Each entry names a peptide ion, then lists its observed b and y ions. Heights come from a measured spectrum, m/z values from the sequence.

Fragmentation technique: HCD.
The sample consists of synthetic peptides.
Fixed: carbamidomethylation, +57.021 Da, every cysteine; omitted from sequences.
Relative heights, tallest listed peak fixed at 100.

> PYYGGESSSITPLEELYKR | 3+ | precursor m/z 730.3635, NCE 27
175.119 | 17.9 (y_1)
261.123 | 44.6 (b_2)
524.295 | 75.6 (y_8(2+))
574.819 | 18.4 (y_9(2+))
761.909 | 19.0 (y_13(2+))
826.430 | 14.0 (y_14(2+))
837.446 | 17.7 (y_6)
854.941 | 25.5 (y_15(2+))
883.452 | 51.0 (y_16(2+))
964.984 | 100.0 (y_17(2+))
1046.515 | 34.4 (y_18(2+))
1047.583 | 79.2 (y_8)
1142.500 | 15.5 (b_11)
1148.631 | 21.2 (y_9)

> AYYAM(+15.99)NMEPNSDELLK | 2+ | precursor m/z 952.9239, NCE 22
147.113 | 11.3 (y_1)
235.108 | 6.7 (b_2)
260.197 | 10.1 (y_2)
373.281 | 5.5 (y_3)
398.171 | 15.2 (b_3)
469.208 | 14.5 (b_4)
502.324 | 6.8 (y_4)
616.244 | 9.2 (b_5)
617.350 | 1.7 (y_5)
704.383 | 3.3 (y_6)
718.823 | 5.7 (y_12(2+))
730.286 | 3.3 (b_6)
754.342 | 25.5 (y_13(2+))
835.874 | 57.4 (y_14(2+))
861.327 | 18.4 (b_7)
915.478 | 100.0 (y_8)
917.405 | 1.7 (y_15(2+))
990.370 | 42.8 (b_8)
1044.521 | 43.1 (y_9)
1175.561 | 14.2 (y_10)
1201.465 | 2.2 (b_10)
1289.604 | 14.9 (y_11)
1436.640 | 12.2 (y_12)
1507.677 | 11.1 (y_13)
1532.567 | 5.1 (b_13)
1645.651 | 3.4 (b_14)
1758.735 | 5.7 (b_15)

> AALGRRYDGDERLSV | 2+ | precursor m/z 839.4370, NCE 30
143.081 | 5.7 (b_2)
469.288 | 12.7 (b_5)
474.303 | 16.1 (y_4)
603.346 | 100.0 (y_5)
680.839 | 11.6 (b_12(2+))
775.394 | 38.6 (y_7)
780.898 | 30.1 (b_14(2+))
903.480 | 46.2 (b_8)
1075.528 | 42.6 (b_10)

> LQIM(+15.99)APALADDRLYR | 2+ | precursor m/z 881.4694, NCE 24
175.119 | 39.9 (y_1)
242.150 | 45.0 (b_2)
338.182 | 6.9 (y_2)
355.234 | 13.0 (b_3)
451.266 | 9.6 (y_3)
502.269 | 13.5 (b_4)
573.307 | 37.9 (b_5)
595.320 | 27.8 (y_10(2+))
607.367 | 93.2 (y_4)
630.838 | 13.3 (y_11(2+))
704.356 | 23.2 (y_12(2+))
722.394 | 100.0 (y_5)
760.898 | 37.7 (y_13(2+))
824.927 | 5.7 (y_14(2+))
837.421 | 6.4 (y_6)
854.480 | 10.6 (b_8)
925.518 | 9.5 (b_9)
1040.544 | 35.0 (b_10)
1155.571 | 21.8 (b_11)
1189.632 | 22.8 (y_10)
1587.820 | 16.0 (b_14)

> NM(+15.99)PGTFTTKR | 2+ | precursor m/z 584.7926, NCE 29
175.119 | 4.3 (y_1)
262.086 | 35.8 (b_2)
303.214 | 0.4 (y_2)
404.262 | 0.4 (y_3)
405.727 | 0.4 (y_7(2+))
416.160 | 0.3 (b_4)
454.253 | 30.1 (y_8(2+))
505.309 | 2.3 (y_4)
527.771 | 5.1 (y_9(2+))
652.378 | 4.9 (y_5)
753.425 | 3.4 (y_6)
810.447 | 4.8 (y_7)
907.500 | 100.0 (y_8)

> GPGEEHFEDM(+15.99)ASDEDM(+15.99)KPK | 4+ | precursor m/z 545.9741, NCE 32
147.113 | 24.5 (y_1)
155.081 | 77.7 (b_2)
212.103 | 14.0 (b_3)
244.166 | 94.8 (y_2)
260.152 | 41.2 (y_4(2+))
317.665 | 13.4 (y_5(2+))
372.261 | 26.9 (y_3)
382.186 | 36.5 (y_6(2+))
439.700 | 22.5 (y_7(2+))
442.183 | 8.1 (b_8(2+))
483.216 | 43.9 (y_8(2+))
499.696 | 100.0 (b_9(2+))
518.734 | 26.0 (y_9(2+))
519.296 | 35.5 (y_4)
571.236 | 14.2 (y_14(3+))
573.214 | 33.9 (b_10(2+))
592.252 | 15.7 (y_10(2+))
607.247 | 15.4 (b_6)
608.732 | 7.6 (b_11(2+))
614.250 | 7.2 (y_15(3+))
634.323 | 64.2 (y_5)
649.766 | 19.8 (y_11(2+))
676.272 | 80.6 (y_17(3+))
714.287 | 9.5 (y_12(2+))
763.365 | 48.8 (y_6)
787.821 | 8.9 (y_13(2+))
878.392 | 78.5 (y_7)
883.358 | 6.8 (b_8)
965.424 | 51.3 (y_8)
998.385 | 12.3 (b_9)
1036.462 | 18.4 (y_9)

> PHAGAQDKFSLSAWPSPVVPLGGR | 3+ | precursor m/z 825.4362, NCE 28
175.119 | 4.6 (y_1)
235.119 | 19.7 (b_2)
306.156 | 2.5 (b_3)
397.748 | 17.8 (y_8(2+))
489.790 | 14.3 (y_10(2+))
499.299 | 19.8 (y_5)
520.251 | 2.4 (b_10(2+))
562.273 | 3.3 (b_6)
576.793 | 4.0 (b_11(2+))
582.830 | 9.3 (y_11(2+))
598.367 | 4.5 (y_6)
620.309 | 3.7 (b_12(2+))
655.828 | 18.2 (b_13(2+))
677.300 | 7.0 (b_7)
748.868 | 26.4 (b_14(2+))
794.488 | 21.1 (y_8)
797.394 | 8.0 (b_15(2+))
805.395 | 5.8 (b_8)
840.910 | 3.6 (b_16(2+))
881.520 | 13.3 (y_9)
938.971 | 3.7 (b_18(2+))
978.573 | 100.0 (y_10)
1120.595 | 4.4 (y_22(2+))
1164.652 | 7.6 (y_11)
1310.649 | 8.0 (b_13)
1496.728 | 11.5 (b_14)

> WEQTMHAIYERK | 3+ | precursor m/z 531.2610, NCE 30
147.113 | 9.1 (y_1)
303.214 | 6.3 (y_2)
316.129 | 17.8 (b_2)
390.224 | 2.9 (y_6(2+))
407.171 | 6.0 (b_6(2+))
432.257 | 7.0 (y_3)
444.188 | 1.9 (b_3)
458.754 | 26.0 (y_7(2+))
524.274 | 11.2 (y_8(2+))
574.798 | 31.2 (y_9(2+))
595.320 | 44.8 (y_4)
638.827 | 45.6 (y_10(2+))
703.348 | 100.0 (y_11(2+))
708.404 | 35.4 (y_5)
723.335 | 8.0 (b_11(2+))
779.441 | 46.7 (y_6)
916.500 | 19.4 (y_7)
1047.540 | 5.8 (y_8)
1148.588 | 3.1 (y_9)

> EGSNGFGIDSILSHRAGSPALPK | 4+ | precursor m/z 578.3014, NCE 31
147.113 | 9.1 (y_1)
187.071 | 5.9 (b_2)
244.166 | 74.8 (y_2)
263.173 | 1.1 (y_5(2+))
345.202 | 1.6 (y_10(3+))
357.250 | 4.2 (y_3)
374.212 | 2.4 (y_11(3+))
388.146 | 1.4 (b_4)
411.907 | 8.2 (y_12(3+))
445.168 | 3.0 (b_5)
448.769 | 3.7 (y_9(2+))
449.602 | 3.6 (y_13(3+))
478.612 | 13.2 (y_14(3+))
516.955 | 26.2 (y_15(3+))
517.299 | 32.6 (y_10(2+))
525.340 | 4.2 (y_5)
554.649 | 14.4 (y_16(3+))
560.815 | 64.4 (y_11(2+))
573.656 | 82.6 (y_17(3+))
617.357 | 98.0 (y_12(2+))
622.679 | 21.1 (y_18(3+))
641.686 | 26.6 (y_19(3+))
649.258 | 4.5 (b_7)
669.393 | 1.8 (y_7)
673.899 | 18.6 (y_13(2+))
679.701 | 3.7 (y_20(3+))
708.711 | 1.9 (y_21(3+))
717.415 | 39.6 (y_14(2+))
722.031 | 3.3 (b_22(3+))
727.719 | 1.7 (y_22(3+))
740.430 | 2.5 (y_8)
774.928 | 100.0 (y_15(2+))
831.470 | 7.1 (y_16(2+))
859.981 | 30.9 (y_17(2+))
933.515 | 3.3 (y_18(2+))
962.026 | 3.1 (y_19(2+))
964.401 | 1.3 (b_10)
1120.622 | 1.4 (y_11)

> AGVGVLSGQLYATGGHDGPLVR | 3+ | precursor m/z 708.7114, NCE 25
129.066 | 3.3 (b_2)
175.119 | 9.6 (y_1)
228.134 | 11.1 (b_3)
285.156 | 24.0 (b_4)
384.224 | 25.5 (b_5)
497.308 | 10.9 (b_6)
540.283 | 3.6 (y_11(2+))
541.346 | 7.3 (y_5)
584.340 | 4.2 (b_7)
621.815 | 10.4 (y_12(2+))
678.357 | 6.2 (y_13(2+))
742.386 | 6.5 (y_14(2+))
770.897 | 43.5 (y_15(2+))
814.413 | 71.7 (y_16(2+))
820.905 | 8.3 (b_18(2+))
869.431 | 5.3 (b_19(2+))
870.955 | 100.0 (y_17(2+))
907.474 | 9.1 (y_9)
920.489 | 17.1 (y_18(2+))
949.000 | 45.6 (y_19(2+))
1008.522 | 6.4 (y_10)
1079.559 | 7.5 (y_11)
1242.623 | 5.7 (y_12)

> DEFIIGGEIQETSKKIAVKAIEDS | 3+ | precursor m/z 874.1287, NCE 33
106.050 | 3.1 (y_1)
245.077 | 90.2 (b_2)
392.145 | 100.0 (b_3)
463.203 | 1.7 (y_4)
505.229 | 33.3 (b_4)
534.241 | 2.6 (y_5)
618.313 | 2.9 (b_5)
662.336 | 15.2 (y_6)
759.922 | 1.9 (y_14(2+))
761.404 | 5.5 (y_7)
823.952 | 5.3 (y_15(2+))
832.441 | 7.5 (y_8)
880.494 | 7.7 (y_16(2+))
945.015 | 3.3 (y_17(2+))
945.525 | 5.7 (y_9)
973.526 | 12.4 (y_18(2+))
1002.036 | 65.2 (y_19(2+))
1058.578 | 59.1 (y_20(2+))
1115.120 | 11.6 (y_21(2+))
1188.655 | 3.3 (y_22(2+))

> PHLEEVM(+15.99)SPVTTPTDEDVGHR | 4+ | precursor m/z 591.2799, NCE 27
175.119 | 5.2 (y_1)
234.638 | 8.1 (y_4(2+))
235.119 | 19.4 (b_2)
292.151 | 4.3 (y_5(2+))
303.648 | 4.0 (b_5(2+))
312.178 | 3.7 (y_2)
348.203 | 4.5 (b_3)
353.182 | 15.2 (b_6(2+))
356.672 | 2.9 (y_6(2+))
369.199 | 16.5 (y_3)
426.700 | 46.4 (b_7(2+))
468.268 | 22.7 (y_4)
470.216 | 15.9 (b_8(2+))
475.232 | 65.9 (y_13(3+))
477.246 | 7.6 (b_4)
504.243 | 17.2 (y_14(3+))
513.236 | 84.8 (y_9(2+))
518.742 | 4.0 (b_9(2+))
563.760 | 29.0 (y_10(2+))
568.276 | 5.4 (b_10(2+))
583.295 | 26.2 (y_5)
606.288 | 40.4 (b_5)
614.284 | 36.5 (y_11(2+))
663.818 | 19.1 (y_12(2+))
705.357 | 78.7 (b_6)
712.337 | 100.0 (y_6)
712.344 | 100.0 (y_13(2+))
755.860 | 49.0 (y_14(2+))
827.364 | 13.6 (y_7)
829.378 | 8.3 (y_15(2+))
852.392 | 19.0 (b_7)
928.412 | 6.0 (y_8)
939.424 | 27.0 (b_8)
1025.465 | 49.2 (y_9)
1126.512 | 9.7 (y_10)
1227.560 | 11.2 (y_11)

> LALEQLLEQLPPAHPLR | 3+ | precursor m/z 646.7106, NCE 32
175.119 | 4.3 (y_1)
185.128 | 22.3 (b_2)
261.661 | 1.8 (y_4(2+))
298.213 | 5.7 (b_3)
345.706 | 8.2 (y_6(2+))
385.256 | 11.2 (y_3)
394.232 | 61.1 (y_7(2+))
427.255 | 4.6 (b_4)
450.774 | 1.5 (y_8(2+))
522.315 | 6.5 (y_4)
555.314 | 6.4 (b_5)
579.325 | 2.7 (y_10(2+))
593.352 | 4.1 (y_5)
635.867 | 3.9 (y_11(2+))
668.398 | 8.7 (b_6)
690.405 | 25.0 (y_6)
692.409 | 5.1 (y_12(2+))
756.438 | 3.1 (y_13(2+))
781.482 | 4.8 (b_7)
787.457 | 100.0 (y_7)
820.960 | 4.1 (y_14(2+))
877.502 | 2.5 (y_15(2+))
900.541 | 8.9 (y_8)
910.524 | 3.9 (b_8)
913.020 | 1.1 (y_16(2+))
1028.600 | 5.4 (y_9)
1038.583 | 4.1 (b_9)
1151.667 | 1.9 (b_10)
1157.643 | 5.5 (y_10)
1270.727 | 3.5 (y_11)